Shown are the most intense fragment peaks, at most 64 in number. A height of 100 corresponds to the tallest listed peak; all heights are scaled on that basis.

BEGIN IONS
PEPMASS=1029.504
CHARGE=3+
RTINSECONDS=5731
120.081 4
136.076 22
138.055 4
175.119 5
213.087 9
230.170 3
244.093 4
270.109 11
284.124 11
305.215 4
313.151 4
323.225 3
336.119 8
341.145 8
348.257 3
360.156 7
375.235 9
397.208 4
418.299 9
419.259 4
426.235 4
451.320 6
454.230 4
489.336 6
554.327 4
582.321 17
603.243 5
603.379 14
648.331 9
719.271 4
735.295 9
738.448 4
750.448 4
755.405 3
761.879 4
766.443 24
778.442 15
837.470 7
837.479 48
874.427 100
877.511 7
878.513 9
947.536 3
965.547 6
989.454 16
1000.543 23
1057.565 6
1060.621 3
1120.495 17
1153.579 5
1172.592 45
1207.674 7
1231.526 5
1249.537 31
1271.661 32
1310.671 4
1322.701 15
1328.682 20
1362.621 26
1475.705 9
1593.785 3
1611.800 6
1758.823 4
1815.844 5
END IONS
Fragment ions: y1 (175.119) | y3 (375.235) | y6 (648.331) | y8 (874.427) | y9 (989.454) | y10 (1120.495) | y11 (1249.537) | y12 (1362.621) | y13 (1475.705) | y16 (1758.823) | y17 (1815.844) | b1 (418.299) | b2 (489.336) | b3 (603.379) | b4 (766.443) | b5 (837.479) | b6 (1000.543) | b7 (1057.565) | b8 (1172.592) | b9 (1271.661) | b10 (1328.682) | b13 (1611.800) | y11-H2O (1231.526) | b10-H2O (1310.671) | b13-H2O (1593.785) | a4 (738.448) | internal PD (213.087) | internal GPD (270.109) | internal PDA (284.124) | internal YGD (336.119) | internal GPDA (341.145) | internal PDAL (397.208) | imm. Y (136.076) | whole tag (305.215)
First choice: [TMTpro]-IANYAYGDVGPDALIEMDPEASDLSR
Match confidence: 99%
Mods: a TMTpro tag on the N-terminus
Molecular formula: C128[13C]7H209N31[15N]2O47S
Calculated monoisotopic mass: 3085.4875 Da
Explained intensity: 76%
Protein match: Cartilage acidic protein 1 (Crtac1, A0A096MJG4)
Residues: 196-221

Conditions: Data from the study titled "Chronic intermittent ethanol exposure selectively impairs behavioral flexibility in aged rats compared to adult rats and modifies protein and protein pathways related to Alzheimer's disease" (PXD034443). Species of origin: Rattus norvegicus. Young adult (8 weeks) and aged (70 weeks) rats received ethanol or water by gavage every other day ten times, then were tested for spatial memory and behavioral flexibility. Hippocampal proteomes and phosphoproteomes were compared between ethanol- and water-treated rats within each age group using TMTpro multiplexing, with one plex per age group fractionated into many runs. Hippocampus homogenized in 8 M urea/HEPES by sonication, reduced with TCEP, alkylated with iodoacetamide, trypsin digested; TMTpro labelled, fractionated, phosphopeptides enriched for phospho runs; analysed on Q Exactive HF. Protease used: trypsin. Source instrument: Q Exactive HF.